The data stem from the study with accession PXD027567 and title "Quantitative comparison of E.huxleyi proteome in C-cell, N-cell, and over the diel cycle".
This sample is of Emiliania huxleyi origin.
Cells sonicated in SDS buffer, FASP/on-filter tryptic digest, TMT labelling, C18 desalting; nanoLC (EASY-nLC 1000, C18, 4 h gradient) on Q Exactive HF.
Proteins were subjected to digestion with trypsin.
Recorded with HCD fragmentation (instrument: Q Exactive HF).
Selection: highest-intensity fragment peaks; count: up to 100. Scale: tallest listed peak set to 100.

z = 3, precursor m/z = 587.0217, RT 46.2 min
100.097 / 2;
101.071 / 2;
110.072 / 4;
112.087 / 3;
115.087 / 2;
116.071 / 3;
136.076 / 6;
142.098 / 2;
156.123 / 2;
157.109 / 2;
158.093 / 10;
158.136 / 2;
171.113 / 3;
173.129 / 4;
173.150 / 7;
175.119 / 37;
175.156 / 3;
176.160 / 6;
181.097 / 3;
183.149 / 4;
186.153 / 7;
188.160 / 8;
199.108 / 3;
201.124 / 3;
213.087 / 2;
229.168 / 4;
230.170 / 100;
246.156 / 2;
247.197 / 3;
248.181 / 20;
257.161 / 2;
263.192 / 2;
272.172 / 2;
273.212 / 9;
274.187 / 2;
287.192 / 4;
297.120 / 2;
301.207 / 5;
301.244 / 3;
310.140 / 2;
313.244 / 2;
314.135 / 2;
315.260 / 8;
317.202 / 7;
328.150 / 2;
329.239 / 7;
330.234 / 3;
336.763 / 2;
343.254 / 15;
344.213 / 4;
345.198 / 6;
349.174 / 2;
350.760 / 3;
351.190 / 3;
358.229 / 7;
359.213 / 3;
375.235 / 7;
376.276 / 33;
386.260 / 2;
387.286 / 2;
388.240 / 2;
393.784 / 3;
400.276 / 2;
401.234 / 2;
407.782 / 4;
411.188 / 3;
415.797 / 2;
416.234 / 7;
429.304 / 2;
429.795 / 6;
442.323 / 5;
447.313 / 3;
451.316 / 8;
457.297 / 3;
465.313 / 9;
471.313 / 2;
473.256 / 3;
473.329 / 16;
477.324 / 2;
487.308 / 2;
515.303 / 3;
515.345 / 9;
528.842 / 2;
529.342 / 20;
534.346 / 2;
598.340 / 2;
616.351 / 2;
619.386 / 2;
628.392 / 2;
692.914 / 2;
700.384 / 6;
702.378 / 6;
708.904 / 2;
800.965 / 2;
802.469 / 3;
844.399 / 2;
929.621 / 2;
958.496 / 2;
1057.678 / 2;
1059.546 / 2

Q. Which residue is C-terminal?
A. R, that is, arginine.

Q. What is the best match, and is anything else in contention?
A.
1. [TMT6plex]-LK[TMT6plex]TGAQPTETVR, probability 0.99

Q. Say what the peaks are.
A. 101.071 immonium Q | 112.087 immonium R-17 | 157.109 y1-18 | 158.093 y1-17 | 175.119 y1 | 230.170 whole tag | 257.161 y2-17 | 274.187 y2 | 310.140 internal PTE-18 | 315.260 a1 | 328.150 internal PTE | 343.254 b1 | 350.760 b2(2+) | 375.235 y3 | 429.795 b4(2+) | 465.313 b5(2+) | 529.342 b6(2+) | 619.386 b8-18(2+) | 628.392 b8(2+) | 692.914 b9(2+) | 702.378 y6 | 708.904 y11(2+) | 929.621 b5 | 958.496 y9 | 1057.678 b6 | 1059.546 y10

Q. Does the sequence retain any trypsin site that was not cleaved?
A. Number missed: 1, directly after K2.